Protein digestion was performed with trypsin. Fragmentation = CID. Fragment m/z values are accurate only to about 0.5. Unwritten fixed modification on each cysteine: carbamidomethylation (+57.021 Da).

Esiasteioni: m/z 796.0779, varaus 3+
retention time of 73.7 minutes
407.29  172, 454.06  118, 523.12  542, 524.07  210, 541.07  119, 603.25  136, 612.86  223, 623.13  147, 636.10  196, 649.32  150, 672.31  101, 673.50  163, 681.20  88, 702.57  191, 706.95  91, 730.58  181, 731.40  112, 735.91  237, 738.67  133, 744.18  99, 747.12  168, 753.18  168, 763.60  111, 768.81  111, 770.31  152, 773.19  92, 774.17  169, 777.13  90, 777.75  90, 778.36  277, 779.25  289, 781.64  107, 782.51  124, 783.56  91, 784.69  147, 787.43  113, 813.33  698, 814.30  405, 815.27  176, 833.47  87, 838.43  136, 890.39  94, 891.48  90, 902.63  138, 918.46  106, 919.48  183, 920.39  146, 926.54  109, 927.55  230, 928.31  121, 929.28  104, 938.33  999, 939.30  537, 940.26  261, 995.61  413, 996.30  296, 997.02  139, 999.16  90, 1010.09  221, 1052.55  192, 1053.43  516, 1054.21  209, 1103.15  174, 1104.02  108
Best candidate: GPQNPINLNWYYLPIAYHGR (90%)
Mods: none | Molecular formula: C113H160N30O28 | Calculated mass: 2385.2018 Da | Explained intensity: 20% | Bonds covered: 8 of 19 | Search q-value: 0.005 | Order taken from the database: G1-Q3, P5-I6, L8-Y11, P14-I15, A16-R20
Peak identities: 603.25 -> y5 | 813.33 -> y7 | 926.54 -> y8 | 833.47 -> y13 2+ | 890.39 -> y14 2+ | 995.61 -> y16 2+ | 1052.55 -> y17 2+ | 649.32 -> b11 2+ | 787.43 -> b13 2+ | 777.13 -> y12 2+ or y19 3+ | 814.30 -> y7 isotope